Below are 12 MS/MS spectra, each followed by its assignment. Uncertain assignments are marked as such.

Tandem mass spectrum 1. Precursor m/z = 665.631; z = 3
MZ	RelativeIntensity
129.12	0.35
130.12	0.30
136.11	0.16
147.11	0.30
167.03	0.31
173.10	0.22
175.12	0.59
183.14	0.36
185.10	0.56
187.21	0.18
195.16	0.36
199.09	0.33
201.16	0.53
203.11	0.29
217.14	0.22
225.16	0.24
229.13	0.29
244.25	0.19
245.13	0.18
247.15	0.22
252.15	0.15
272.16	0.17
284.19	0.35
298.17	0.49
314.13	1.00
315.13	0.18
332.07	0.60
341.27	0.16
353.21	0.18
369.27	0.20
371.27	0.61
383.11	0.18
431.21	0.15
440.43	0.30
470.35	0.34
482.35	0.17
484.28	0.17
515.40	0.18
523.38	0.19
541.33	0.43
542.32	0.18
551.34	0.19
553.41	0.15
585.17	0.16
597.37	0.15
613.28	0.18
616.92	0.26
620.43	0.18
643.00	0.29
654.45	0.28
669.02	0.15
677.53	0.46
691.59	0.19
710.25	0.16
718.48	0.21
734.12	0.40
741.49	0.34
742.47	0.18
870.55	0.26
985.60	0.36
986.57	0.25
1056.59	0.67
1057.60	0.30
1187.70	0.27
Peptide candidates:
* DSEVLS(ph)PMADESLAVSHK - secure
Share of listed intensity explained: 56%
Source protein: Ankyrin-2 (Ank2, Q8C8R3)
Position in protein: 2376-2393
Matched peaks: 314.13: b3-H2O, 1056.59: y10, 371.27: y3, 332.07: b3, 175.12: a2, 185.10: b2-H2O, 677.53: y13-H3PO4²⁺, 541.33: y5, 734.12: y14-H3PO4²⁺, 985.60: y9, 284.19: y2, 129.12: y1-H2O, 741.49: y7, 470.35: y4, 1057.60: y10 isotope, 147.11: y1, 203.11: b2, 643.00: y12²⁺, 654.45: y6, 1187.70: y11, 870.55: y8, 986.57: y9 isotope, 523.38: y5-H2O, 353.21: y3-H2O or y10³⁺, 613.28: b6-H3PO4, 542.32: y5 isotope, 742.47: y7 isotope, 431.21: b4

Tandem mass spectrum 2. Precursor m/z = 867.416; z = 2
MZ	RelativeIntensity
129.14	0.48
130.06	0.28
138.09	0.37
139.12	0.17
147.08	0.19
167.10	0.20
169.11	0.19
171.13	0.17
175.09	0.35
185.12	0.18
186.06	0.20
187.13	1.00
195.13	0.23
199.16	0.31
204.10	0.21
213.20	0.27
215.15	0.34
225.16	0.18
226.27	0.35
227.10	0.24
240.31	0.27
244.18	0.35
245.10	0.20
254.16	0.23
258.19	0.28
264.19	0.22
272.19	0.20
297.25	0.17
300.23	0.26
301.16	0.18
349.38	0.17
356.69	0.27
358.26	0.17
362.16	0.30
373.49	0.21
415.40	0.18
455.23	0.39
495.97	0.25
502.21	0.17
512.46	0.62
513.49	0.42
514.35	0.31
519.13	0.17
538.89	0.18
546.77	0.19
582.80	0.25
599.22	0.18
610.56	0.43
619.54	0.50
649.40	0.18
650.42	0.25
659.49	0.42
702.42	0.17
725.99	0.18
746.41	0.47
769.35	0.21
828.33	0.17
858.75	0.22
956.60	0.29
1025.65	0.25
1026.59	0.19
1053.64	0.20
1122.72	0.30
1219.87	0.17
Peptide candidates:
* TLSDPPS(ph)PLPHGPPNK - probable
* TLS(ph)DPPSPLPHGPPNK - outside chance
Share of listed intensity explained: 35%
Source protein: Arf-GAP with SH3 domain, ANK repeat and PH domain-containing protein 1 (Asap1, Q9QWY8)
Position in protein: 852-867
Matched peaks for the leading candidate: 187.13: a2, 512.46: y5, 129.14: y1-H2O, 746.41: y7, 610.56: y12-H3PO4²⁺, 659.49: y12²⁺, 455.23: y4, 244.18: y2-NH3, 215.15: b2, 1122.72: y11-H3PO4, 956.60: y9, 1025.65: y10-H3PO4, 1026.59: y10-H3PO4 isotope, 147.08: y1, 649.40: y6, 358.26: y3

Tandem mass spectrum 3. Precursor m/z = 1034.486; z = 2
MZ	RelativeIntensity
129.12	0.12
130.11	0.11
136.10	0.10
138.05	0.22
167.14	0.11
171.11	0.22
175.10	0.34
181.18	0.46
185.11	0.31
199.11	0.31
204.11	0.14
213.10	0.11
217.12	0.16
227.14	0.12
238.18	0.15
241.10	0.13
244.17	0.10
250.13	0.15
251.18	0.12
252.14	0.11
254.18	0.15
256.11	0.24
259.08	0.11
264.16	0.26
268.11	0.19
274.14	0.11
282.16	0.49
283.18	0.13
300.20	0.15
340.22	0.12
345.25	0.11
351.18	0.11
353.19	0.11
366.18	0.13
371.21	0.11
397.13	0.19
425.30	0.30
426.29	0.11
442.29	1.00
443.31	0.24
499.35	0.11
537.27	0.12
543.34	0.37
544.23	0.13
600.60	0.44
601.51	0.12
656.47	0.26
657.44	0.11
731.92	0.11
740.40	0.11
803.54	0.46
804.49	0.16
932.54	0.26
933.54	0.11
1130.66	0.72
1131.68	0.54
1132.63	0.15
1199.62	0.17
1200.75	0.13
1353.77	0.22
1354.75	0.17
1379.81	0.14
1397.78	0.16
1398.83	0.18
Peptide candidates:
* DSAPTTPTS(ph)PTEFLTPGLR - favoured
* DSAPTT(ph)PTSPTEFLTPGLR - outside chance
* DSAPT(ph)TPTSPTEFLTPGLR - outside chance
* DSAPTTPT(ph)SPTEFLTPGLR - outside chance
Source protein: Sacsin (Sacs, Q9JLC8)
Position in protein: 4258-4276
Matched peaks for the leading candidate: 442.29: y4, 1130.66: y10, 1131.68: y10 isotope, 803.54: y7, 600.60: y11-H3PO4²⁺, 543.34: y5, 175.10: y1 or a2, 185.11: b2-H2O, 425.30: y4-NH3, 656.47: y6, 932.54: y8, 443.31: y4 isotope, 256.11: b3-H2O, 1398.83: y12, 1199.62: y11-H3PO4, 1397.78: y13-H3PO4, 804.49: y7 isotope, 544.23: y5 isotope, 1200.75: y11-H3PO4 isotope, 657.44: y6 isotope, 933.54: y8 isotope, 426.29: y4-NH3 isotope, 353.19: b4-H2O, 345.25: y3, 274.14: b3, 371.21: b4

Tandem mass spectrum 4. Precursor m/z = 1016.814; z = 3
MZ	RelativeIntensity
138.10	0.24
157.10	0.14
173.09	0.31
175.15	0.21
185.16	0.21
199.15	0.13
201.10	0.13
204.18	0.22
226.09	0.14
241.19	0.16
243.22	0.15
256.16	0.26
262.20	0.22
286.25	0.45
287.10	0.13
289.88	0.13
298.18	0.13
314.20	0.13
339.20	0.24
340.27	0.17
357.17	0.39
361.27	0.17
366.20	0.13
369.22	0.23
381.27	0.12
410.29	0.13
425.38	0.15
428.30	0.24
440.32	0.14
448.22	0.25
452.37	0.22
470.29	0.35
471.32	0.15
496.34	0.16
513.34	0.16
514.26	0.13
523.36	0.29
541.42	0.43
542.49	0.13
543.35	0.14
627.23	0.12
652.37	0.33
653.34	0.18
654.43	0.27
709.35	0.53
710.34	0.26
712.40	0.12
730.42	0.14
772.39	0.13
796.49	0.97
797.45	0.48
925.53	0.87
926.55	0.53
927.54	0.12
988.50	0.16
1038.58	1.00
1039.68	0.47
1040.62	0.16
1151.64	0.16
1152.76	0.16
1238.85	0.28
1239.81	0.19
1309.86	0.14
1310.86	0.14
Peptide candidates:
* TALALAITDS(ph)ELSDEEASILESGGFSVSR - uncertain
* TALALAITDSELS(ph)DEEASILESGGFSVSR - outside chance
* TALALAIT(ph)DSELSDEEASILESGGFSVSR - outside chance
Source protein: Reticulophagy regulator 2 (Retreg2, Q6NS82)
Position in protein: 294-322
Matched peaks for the leading candidate: 1038.58: y10, 796.49: y8, 925.53: y9, 709.35: y7, 926.55: y9 isotope, 797.45: y8 isotope, 1039.68: y10 isotope, 286.25: b3, 541.42: b6, 357.17: b4, 470.29: b5, 652.37: y6, 173.09: b2, 523.36: b6-H2O, 654.43: b7, 710.34: y7 isotope, 448.22: y4, 339.20: b4-H2O, 262.20: y2, 452.37: b5-H2O, 175.15: y1, 653.34: y6 isotope, 361.27: y3, 513.34: a6, 1151.64: y11, 471.32: b5 isotope, 157.10: y1-H2O, 542.49: b6 isotope, 298.18: y5²⁺

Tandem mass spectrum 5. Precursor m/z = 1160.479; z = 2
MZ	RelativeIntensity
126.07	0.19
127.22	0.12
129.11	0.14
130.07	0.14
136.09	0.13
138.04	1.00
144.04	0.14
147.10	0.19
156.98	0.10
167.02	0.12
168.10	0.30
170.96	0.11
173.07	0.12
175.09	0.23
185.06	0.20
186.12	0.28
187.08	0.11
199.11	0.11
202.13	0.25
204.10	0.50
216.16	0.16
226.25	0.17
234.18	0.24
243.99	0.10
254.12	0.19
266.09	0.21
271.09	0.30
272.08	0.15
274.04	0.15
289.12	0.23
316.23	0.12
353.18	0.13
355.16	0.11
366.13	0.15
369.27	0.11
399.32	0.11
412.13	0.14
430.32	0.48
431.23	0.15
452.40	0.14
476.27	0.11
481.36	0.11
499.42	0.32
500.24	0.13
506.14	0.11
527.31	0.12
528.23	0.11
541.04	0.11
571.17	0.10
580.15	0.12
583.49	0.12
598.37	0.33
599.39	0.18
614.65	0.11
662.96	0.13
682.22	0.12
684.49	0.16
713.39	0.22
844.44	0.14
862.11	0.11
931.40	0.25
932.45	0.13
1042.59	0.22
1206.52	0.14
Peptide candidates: unknown

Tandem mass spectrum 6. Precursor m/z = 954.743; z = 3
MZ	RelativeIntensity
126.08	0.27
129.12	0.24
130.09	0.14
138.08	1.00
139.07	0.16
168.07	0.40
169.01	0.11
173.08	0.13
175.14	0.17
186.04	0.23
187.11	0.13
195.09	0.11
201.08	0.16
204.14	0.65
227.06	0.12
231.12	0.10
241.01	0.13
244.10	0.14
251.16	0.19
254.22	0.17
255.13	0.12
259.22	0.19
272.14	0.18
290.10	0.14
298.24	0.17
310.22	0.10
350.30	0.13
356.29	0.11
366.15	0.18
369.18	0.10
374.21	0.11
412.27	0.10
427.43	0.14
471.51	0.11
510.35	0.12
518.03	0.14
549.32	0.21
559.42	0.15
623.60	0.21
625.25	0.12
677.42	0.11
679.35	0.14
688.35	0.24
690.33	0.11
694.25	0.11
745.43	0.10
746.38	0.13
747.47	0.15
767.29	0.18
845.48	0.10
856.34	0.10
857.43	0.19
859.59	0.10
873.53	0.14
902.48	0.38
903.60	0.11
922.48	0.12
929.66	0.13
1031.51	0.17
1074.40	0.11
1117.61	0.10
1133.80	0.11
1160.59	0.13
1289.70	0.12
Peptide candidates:
* LHVAHGEDEEEEVEEEGVS(ph)GASLSSR via the M+1 peak - probable
Share of listed intensity explained: 28%
Source protein: Pericentriolar material 1 protein (Pcm1, Q9R0L6)
Position in protein: 617-642
Matched peaks: 902.48: y10-H3PO4, 126.08: b2²⁺, 688.35: b12²⁺, 549.32: y5, 251.16: b2, 1031.51: y11-H3PO4, 175.14: y1, 559.42: b10²⁺, 244.10: y2-H2O, 746.38: y8-H3PO4, 350.30: b3, 1160.59: y12-H3PO4, 1289.70: y13-H3PO4, 903.60: y10-H3PO4 isotope, 677.42: y7, 694.25: y13²⁺, 845.48: y9-H3PO4, 859.59: b8, 1117.61: b10

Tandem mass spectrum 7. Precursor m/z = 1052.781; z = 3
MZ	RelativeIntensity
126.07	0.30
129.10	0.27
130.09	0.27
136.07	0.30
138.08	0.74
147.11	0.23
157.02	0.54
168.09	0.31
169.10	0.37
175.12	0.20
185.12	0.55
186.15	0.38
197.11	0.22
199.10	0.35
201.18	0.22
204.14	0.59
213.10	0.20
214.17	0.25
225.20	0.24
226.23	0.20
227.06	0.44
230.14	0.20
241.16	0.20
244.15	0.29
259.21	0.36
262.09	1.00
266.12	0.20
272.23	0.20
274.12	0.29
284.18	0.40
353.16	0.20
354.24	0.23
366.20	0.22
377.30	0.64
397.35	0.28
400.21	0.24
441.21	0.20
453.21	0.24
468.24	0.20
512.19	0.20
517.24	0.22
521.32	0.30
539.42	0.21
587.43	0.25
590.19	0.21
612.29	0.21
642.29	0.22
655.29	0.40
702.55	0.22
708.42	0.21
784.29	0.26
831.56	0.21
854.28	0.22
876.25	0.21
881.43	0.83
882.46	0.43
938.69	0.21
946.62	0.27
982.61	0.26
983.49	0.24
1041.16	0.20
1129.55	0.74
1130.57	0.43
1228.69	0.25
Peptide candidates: no peptide assigned

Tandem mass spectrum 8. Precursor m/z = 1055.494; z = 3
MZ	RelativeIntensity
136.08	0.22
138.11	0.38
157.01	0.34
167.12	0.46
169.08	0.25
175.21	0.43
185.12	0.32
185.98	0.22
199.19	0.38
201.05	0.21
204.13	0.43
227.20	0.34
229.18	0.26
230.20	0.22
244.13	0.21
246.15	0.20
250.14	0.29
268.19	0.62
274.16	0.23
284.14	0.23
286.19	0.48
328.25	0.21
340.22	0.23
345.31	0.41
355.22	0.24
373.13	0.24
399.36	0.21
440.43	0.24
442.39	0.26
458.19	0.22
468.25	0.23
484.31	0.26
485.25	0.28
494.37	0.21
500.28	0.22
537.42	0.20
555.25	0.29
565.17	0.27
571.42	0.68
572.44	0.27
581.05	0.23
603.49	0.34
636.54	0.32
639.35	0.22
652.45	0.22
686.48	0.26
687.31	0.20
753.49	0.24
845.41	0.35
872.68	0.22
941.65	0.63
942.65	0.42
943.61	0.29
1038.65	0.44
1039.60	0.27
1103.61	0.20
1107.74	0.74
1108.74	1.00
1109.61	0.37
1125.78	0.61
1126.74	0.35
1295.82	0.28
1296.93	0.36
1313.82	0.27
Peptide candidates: none found

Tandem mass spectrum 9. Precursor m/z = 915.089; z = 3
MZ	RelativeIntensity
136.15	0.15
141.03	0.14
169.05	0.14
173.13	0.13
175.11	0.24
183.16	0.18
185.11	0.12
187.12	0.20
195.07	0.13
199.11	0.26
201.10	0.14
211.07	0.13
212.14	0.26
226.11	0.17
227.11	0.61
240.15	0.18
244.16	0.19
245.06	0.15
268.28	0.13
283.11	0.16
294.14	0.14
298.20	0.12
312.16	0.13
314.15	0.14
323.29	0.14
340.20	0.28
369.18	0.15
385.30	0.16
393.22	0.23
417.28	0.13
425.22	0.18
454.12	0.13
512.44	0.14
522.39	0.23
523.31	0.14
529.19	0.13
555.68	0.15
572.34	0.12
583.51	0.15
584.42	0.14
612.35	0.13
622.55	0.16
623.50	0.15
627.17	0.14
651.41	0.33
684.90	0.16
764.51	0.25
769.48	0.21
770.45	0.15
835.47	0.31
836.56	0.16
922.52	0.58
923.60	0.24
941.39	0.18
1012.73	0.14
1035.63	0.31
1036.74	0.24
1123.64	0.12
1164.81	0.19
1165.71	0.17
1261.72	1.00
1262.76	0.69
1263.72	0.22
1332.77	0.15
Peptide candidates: not identified

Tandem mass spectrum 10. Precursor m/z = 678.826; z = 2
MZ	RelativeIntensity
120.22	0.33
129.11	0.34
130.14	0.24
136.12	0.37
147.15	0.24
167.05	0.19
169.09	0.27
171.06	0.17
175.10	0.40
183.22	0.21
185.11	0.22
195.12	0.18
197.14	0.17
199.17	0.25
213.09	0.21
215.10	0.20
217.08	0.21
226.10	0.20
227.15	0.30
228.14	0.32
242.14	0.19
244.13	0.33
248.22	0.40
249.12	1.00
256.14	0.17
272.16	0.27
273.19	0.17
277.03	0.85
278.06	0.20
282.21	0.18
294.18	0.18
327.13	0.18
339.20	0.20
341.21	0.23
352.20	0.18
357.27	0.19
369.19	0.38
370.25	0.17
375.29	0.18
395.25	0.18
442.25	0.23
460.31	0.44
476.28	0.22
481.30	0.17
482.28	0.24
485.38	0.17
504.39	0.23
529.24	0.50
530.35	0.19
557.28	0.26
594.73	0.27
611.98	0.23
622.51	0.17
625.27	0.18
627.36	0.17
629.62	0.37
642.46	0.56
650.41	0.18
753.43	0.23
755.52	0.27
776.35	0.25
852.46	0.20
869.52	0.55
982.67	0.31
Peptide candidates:
* FEINLIS(ph)PDTK - secure
Share of listed intensity explained: 39%
Source protein: TBC1 domain family member 4 (Tbc1d4, Q8BYJ6)
Position in protein: 371-381
Matched peaks: 249.12: a2, 277.03: b2, 642.46: y6-H3PO4, 869.52: y8-H3PO4, 529.24: y5-H3PO4, 460.31: y4, 248.22: y2, 629.62: p-H3PO4²⁺, 129.11: y1-H2O, 982.67: y9-H3PO4, 755.52: y7-H3PO4, 147.15: y1, 442.25: y4-H2O, 504.39: b4, 476.28: a4, 530.35: y5-H3PO4 isotope, 627.36: y5

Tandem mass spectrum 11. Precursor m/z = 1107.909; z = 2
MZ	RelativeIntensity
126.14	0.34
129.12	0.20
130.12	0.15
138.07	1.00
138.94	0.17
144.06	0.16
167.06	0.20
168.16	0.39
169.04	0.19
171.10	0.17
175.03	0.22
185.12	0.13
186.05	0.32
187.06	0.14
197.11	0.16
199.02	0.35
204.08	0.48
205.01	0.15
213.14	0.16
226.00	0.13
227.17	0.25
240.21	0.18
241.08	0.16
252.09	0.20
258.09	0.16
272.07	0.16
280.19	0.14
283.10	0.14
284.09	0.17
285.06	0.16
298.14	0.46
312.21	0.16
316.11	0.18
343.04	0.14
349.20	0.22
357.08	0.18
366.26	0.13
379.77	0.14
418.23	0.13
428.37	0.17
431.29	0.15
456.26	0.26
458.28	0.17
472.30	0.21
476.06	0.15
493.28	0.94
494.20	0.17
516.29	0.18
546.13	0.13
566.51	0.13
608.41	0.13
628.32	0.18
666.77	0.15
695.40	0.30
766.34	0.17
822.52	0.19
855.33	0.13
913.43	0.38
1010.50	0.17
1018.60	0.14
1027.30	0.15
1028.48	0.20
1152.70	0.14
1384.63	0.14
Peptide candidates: unknown

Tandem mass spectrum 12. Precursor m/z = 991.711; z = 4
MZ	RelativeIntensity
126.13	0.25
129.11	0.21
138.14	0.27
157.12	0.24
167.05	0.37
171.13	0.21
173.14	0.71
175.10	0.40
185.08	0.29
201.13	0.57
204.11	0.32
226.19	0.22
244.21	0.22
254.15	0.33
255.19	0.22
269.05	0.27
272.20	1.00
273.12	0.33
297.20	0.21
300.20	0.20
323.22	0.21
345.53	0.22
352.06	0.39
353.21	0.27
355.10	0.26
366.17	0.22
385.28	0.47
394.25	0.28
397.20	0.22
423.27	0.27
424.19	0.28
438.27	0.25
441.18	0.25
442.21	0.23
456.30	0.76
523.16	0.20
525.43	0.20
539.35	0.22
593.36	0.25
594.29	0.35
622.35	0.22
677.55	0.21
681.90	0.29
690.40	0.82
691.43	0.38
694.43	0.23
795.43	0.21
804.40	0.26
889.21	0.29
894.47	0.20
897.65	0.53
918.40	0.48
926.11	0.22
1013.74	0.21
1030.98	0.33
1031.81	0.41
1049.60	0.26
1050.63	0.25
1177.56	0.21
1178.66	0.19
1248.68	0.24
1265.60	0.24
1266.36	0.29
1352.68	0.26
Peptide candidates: unassigned

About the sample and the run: The sample is from Mus musculus. MS used: Orbitrap Fusion Lumos. Fragment m/z values are accurate only to about 0.5.